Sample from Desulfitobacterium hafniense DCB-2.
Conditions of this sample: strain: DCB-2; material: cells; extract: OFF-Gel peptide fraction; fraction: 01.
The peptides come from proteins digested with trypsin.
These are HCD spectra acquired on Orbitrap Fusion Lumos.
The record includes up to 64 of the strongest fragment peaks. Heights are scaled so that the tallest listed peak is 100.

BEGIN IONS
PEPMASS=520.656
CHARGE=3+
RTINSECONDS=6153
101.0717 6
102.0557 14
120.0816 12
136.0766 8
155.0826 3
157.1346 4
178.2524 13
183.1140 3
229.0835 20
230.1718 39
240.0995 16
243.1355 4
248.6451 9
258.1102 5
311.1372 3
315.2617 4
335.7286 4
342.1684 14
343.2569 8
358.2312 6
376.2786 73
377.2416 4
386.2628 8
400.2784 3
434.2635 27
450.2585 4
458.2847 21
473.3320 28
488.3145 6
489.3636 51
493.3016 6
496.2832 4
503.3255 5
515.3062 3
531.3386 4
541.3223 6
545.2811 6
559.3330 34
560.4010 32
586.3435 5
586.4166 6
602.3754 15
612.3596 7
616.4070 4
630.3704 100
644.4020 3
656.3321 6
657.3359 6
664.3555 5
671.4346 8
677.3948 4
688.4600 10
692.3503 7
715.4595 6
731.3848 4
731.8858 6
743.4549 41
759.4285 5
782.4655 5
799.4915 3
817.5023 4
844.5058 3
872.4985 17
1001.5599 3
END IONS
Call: [TMT6plex]-IDTAIEQALK[TMT6plex] - confident, 99%
Mods: a TMT 6/10/11-plex tag on the N-terminus and a TMT 6/10/11-plex tag on K10 | Monoisotopic mass: 1558.9336 Da | Backbone bonds with an ion: 9 of 9 | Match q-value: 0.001 | Source protein: Putative cell wall binding repeat 2-containing protein (Dhaf_4506, B8FWK9) | Species: Desulfitobacterium hafniense | Measured neutral mass: 1558.946 Da | Stretches of unproven order: none
Annotation: b4 (630.3704) | y1 (376.2786) | y2 (489.3636) | b5 (743.4549) | whole tag (230.1718) | b3 (559.3330) | y3 (560.4010) | b2 (458.2847) | b6 (872.4985) | int EQ-H2O (240.0995) | a4 (602.3754) | immonium E (102.0557) | y4 (688.4600) | b1 (343.2569) | y4-NH3 (671.4346) | b4-H2O (612.3596) | immonium Q (101.0717) | b3-H2O (541.3223) | a5 (715.4595) | int EQ (258.1102) | a1 (315.2617) | int IE (243.1355) | y5 (817.5023) | a3 (531.3386) | y5-H2O (799.4915) | a6 (844.5058)